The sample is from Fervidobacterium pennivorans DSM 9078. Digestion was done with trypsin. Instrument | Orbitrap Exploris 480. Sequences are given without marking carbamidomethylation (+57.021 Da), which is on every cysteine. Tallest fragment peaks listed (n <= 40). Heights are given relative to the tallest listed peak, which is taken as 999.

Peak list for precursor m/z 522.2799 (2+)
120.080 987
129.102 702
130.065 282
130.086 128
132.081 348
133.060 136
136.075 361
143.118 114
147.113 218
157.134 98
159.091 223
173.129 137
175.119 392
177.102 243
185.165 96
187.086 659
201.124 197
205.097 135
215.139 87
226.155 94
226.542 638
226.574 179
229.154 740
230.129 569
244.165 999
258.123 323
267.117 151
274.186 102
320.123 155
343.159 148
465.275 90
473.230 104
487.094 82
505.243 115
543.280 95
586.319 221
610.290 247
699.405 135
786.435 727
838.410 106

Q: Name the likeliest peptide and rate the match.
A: AWSLLNDPK, 0.99

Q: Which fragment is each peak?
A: 129.102 y1-H2O | 130.086 y1-NH3 | 147.113 y1 | 159.091 immonium W | 226.155 y2-H2O | 230.129 a2 | 244.165 y2 | 258.123 b2 | 343.159 internal LND | 473.230 y4 | 586.319 y5 | 699.405 y6 | 786.435 y7

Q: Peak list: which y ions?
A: y1, y2, y4, y5, y6 and y7.